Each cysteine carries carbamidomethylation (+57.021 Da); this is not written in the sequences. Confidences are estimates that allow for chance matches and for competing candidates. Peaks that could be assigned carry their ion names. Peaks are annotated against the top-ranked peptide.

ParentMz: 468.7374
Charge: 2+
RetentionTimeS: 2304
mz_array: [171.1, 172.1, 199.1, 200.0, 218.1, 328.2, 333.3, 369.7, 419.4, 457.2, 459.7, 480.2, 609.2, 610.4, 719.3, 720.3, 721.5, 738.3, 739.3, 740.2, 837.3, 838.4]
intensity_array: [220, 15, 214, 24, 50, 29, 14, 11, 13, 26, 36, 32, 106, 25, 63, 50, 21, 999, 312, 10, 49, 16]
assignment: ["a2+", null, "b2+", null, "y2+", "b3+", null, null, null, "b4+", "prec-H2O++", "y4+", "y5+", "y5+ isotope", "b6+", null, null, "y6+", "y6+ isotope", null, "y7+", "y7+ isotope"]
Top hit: VVEEFDAK
Certainty: firm
Also possible: none
Formula: C42H65N9O15 | Theoretical neutral mass: 935.4600 Da | Precursor mass error: +0.3 ppm | Matched intensity: 93% | Bond coverage: 5 of 7 | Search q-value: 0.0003 | Taxon: Thermaerobacillus caldiproteolyticus

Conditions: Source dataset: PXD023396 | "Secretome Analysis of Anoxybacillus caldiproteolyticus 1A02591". Sample source (organism): Thermaerobacillus caldiproteolyticus. Recorded for this sample: strain: 1A02591; material: culture supernatant (secretome); medium: casein medium (0.3% casein, 0.2% yeast extract, artificial seawater, pH 7.5); time: 12 h growth at 55°C; extract: TCA/acetone precipitated proteins, trypsin digest; genome: JAEILW000000000. Protease used: trypsin. MS instrument: LTQ Orbitrap Elite | fragmentation: CID. Fragment masses are of low resolution, good to about 0.5 m/z.